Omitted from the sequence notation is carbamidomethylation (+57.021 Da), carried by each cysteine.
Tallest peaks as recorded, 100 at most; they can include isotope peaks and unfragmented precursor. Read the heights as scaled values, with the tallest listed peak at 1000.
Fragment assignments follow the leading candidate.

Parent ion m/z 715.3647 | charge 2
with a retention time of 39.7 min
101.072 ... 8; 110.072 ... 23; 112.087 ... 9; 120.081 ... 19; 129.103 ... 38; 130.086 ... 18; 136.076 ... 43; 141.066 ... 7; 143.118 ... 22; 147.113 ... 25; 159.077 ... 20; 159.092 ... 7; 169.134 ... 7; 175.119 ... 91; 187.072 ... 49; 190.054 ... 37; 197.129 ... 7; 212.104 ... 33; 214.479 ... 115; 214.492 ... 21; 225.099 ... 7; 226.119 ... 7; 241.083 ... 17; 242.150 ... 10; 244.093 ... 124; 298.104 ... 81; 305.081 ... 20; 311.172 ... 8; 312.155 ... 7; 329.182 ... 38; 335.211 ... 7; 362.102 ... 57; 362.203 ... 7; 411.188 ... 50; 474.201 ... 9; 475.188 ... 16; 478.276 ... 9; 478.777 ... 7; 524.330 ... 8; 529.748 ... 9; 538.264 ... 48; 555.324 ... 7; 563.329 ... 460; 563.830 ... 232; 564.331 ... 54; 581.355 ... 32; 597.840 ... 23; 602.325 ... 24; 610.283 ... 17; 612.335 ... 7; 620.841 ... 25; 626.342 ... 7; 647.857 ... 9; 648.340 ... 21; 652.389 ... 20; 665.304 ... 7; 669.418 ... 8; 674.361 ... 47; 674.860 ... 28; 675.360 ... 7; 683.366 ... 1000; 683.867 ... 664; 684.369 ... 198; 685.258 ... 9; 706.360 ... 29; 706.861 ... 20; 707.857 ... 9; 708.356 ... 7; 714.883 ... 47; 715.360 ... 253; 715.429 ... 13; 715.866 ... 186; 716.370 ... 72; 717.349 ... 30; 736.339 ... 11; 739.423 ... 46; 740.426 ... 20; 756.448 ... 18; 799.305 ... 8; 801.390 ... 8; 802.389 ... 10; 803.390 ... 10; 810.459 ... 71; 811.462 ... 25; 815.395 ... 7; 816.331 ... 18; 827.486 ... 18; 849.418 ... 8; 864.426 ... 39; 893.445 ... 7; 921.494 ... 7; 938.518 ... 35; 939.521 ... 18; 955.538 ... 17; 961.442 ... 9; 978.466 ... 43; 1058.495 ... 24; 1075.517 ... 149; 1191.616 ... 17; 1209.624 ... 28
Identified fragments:
y1 +R	175.12
y6	669.42
y6++	335.21
y7 +S	756.45
y8 +A	827.49
y9 +Q	955.54
y9++	478.28
y11++ +GL	563.33
y12++ +D	620.84
b1 +(+42.01)-M(+15.99)	190.05
b2 +D	305.08
b3 +G	362.10
b4 +L	475.19
y4-NH3	524.33
y5-NH3	581.36
y6-NH3	652.39
y7-NH3	739.42
y8-NH3	810.46
y9-NH3	938.52
y12-NH3++	612.34
b2-CH4SO	241.08
b3-CH4SO	298.10
b4-CH4SO	411.19
b6-CH4SO	610.28
b12-CH4SO	1191.62
parent-CH4SO++	683.37
parent-H2O++	706.36
int(AGP)	226.12
imm. Q	101.07
imm. R-NH3	112.09
y9++ isotope	478.78
y11++ isotope	563.83
y11++ 2nd isotope	564.33
parent-CH4SO++ isotope	683.87
parent-CH4SO++ 2nd isotope	684.37
parent-H2O++ isotope	706.86
y7-NH3 isotope	740.43
y8-NH3 isotope	811.46
y9-NH3 isotope	939.52
Best hit: (+42.01)-M(+15.99)DGLQASAGPLRR [almost certain]
Modifications: acetylation on the N-terminus and oxidation on M1 | Theoretical neutral mass: 1428.7143 Da | Error: +0.3 ppm | Share of listed intensity explained: 64% | Bonds covered: 8 of 12 | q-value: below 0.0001 | Source protein: Ribosomal oxygenase 1 (RIOX1, Q9H6W3) | Species: Homo sapiens

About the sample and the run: Recorded for this sample: material: SDS-PAGE gel band of immunoprecipitate; treatment: immunoprecipitation with monoclonal antibody; extract: antibody pull-down, in-gel digest. For digestion, trypsin was used. Fragmentation was done with HCD.